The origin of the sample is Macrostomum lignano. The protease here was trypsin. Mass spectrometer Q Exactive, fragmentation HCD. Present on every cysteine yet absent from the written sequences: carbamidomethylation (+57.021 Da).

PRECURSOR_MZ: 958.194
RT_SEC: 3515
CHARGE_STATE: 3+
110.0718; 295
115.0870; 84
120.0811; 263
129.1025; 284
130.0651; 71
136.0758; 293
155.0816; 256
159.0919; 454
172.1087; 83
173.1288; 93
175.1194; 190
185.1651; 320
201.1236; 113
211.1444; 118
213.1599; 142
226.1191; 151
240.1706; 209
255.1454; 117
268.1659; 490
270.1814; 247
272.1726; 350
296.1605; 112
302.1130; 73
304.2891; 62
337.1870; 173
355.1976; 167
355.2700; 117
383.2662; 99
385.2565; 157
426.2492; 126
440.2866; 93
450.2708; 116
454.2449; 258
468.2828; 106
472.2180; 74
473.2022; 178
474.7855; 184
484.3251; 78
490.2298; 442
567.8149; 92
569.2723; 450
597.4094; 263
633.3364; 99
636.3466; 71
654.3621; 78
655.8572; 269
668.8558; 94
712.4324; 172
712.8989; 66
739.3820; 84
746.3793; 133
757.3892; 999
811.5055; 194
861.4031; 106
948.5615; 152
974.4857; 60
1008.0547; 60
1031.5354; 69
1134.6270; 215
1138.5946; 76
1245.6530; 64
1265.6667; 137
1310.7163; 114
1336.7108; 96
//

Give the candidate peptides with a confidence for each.
LVGLVGGREQVSDLLAMGEHVDLVIPR
Reliability: 98%

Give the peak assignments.
| m/z | ion |
|---|---|
| 175.1194 | y1+ |
| 272.1726 | y2+ |
| 385.2565 | y3+ |
| 484.3251 | y4+ |
| 597.4094 | y5+ |
| 712.4324 | y6+ |
| 811.5055 | y7+ |
| 948.5615 | y8+ |
| 474.7855 | y8++ |
| 1134.6270 | y10+ |
| 567.8149 | y10++ |
| 1265.6667 | y11+ |
| 633.3364 | y11++ |
| 1336.7108 | y12+ |
| 668.8558 | y12++ |
| 1245.6530 | y23++ |
| 213.1599 | b2+ |
| 270.1814 | b3+ |
| 383.2662 | b4+ |
| 1310.7163 | b13+ |
| 655.8572 | b13++ |
| 1031.5354 | b20++ |
| 1138.5946 | b22++ |
| 255.1454 | y2-NH3+ |
| 185.1651 | a2+ |
| 355.2700 | a4+ |
| 110.0718 | H immonium |

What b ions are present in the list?
b2, b3, b4, b13, b20 and b22.

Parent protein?
Gamma-glutamyl phosphate reductase (A0A1I8J887), residues 1458 to 1484 (shared; other genes: 6).